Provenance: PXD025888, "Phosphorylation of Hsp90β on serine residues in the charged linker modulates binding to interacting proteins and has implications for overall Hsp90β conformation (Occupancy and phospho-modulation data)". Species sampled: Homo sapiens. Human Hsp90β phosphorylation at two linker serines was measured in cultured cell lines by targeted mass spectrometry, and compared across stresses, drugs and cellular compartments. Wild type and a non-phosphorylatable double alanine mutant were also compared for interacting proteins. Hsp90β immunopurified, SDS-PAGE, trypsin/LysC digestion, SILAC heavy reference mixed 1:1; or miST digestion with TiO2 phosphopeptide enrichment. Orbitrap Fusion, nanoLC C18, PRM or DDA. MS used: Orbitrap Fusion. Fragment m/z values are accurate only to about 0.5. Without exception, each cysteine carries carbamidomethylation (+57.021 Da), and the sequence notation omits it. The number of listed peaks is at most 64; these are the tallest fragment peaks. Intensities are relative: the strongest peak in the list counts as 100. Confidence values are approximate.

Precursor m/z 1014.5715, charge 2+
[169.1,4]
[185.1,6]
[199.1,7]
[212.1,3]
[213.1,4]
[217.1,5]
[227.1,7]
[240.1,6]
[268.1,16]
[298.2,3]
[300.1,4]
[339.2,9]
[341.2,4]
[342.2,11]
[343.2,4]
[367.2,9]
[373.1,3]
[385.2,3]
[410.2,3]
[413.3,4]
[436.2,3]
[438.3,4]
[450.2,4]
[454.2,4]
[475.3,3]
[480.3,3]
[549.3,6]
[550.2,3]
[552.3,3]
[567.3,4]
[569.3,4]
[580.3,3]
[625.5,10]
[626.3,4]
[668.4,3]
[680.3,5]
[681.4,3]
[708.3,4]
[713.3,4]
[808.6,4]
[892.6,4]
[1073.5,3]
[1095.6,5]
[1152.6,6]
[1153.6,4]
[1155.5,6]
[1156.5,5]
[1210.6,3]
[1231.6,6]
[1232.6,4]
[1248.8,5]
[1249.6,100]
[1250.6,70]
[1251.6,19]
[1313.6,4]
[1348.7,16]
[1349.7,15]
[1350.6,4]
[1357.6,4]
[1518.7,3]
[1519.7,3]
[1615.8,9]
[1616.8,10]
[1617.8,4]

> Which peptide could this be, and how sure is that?
LLDAPGIVPGPNSEVGTILR[Label:13C(6)15N(4)] (secure, 99%)

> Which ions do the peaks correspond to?
1249.6 is y12, 1250.6 is y12 iso1, 1348.7 is y13, 1349.7 is y13 iso1, 342.2 is b3, 1616.8 is y16 iso1, 625.5 is y12(2+), 1615.8 is y16, 199.1 is a2, 227.1 is b2, 1152.6 is y11, 185.1 is y1, 549.3 is b6-H2O, 1095.6 is y10, 680.3 is b7, 1617.8 is b17, 569.3 is y5, 567.3 is b6, 413.3 is b4, 1153.6 is y11 iso1, 668.4 is y6, 1518.7 is y15, 552.3 is y5-NH3, 1519.7 is y15 iso1, 385.2 is a4, 298.2 is y2

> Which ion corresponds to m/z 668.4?
The peak at m/z 668.4 is y6: the last 6 residues (VGTILR), charge 1+.